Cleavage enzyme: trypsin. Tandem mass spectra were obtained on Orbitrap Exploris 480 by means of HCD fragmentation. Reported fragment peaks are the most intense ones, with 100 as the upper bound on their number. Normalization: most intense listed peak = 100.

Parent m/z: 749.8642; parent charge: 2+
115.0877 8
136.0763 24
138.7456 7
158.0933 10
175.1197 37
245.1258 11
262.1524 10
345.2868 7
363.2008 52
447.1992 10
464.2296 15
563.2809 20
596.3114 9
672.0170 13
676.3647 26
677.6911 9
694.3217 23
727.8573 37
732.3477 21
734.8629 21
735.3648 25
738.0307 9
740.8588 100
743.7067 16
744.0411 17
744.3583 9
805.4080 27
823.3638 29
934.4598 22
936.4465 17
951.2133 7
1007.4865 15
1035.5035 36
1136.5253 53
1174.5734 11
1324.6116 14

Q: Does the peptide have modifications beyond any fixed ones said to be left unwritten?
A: No, none to report.

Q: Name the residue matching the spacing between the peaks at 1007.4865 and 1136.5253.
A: Between the peaks lies a gap of 129.0388, matching glutamate (E), for which the residue mass is 129.0426.

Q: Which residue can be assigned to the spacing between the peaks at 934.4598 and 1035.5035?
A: Observed 101.0437, residue mass 101.0477, matched to threonine (T).

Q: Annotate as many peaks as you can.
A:
175.12	y_1 +R
262.15	y_2 +S
363.20	y_3 +T
563.28	y_5 +AE
676.36	y_6 +I
805.41	y_7 +E
934.46	y_8 +E
1035.50	y_9 +T
596.31	y_10^2 +R
464.23	b_4
694.32	b_6 +TE
823.36	b_7 +E
936.45	b_8 +I
1007.49	b_9 +A
1136.53	b_10 +E
1324.61	b_12 +TS
158.09	y_1-NH3
245.13	y_2-NH3
1174.57	y_10-NH3
447.20	b_4-NH3
740.86	p-H2O^2
136.08	imm(Y)

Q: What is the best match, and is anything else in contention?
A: SGYRTEEIAETSR
Conf.: firm, 99%
Other candidates: -

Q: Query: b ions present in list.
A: b4, b6, b7, b8, b9, b10 and b12.

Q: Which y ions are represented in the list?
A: y1, y2, y3, y5, y6, y7, y8, y9 and y10.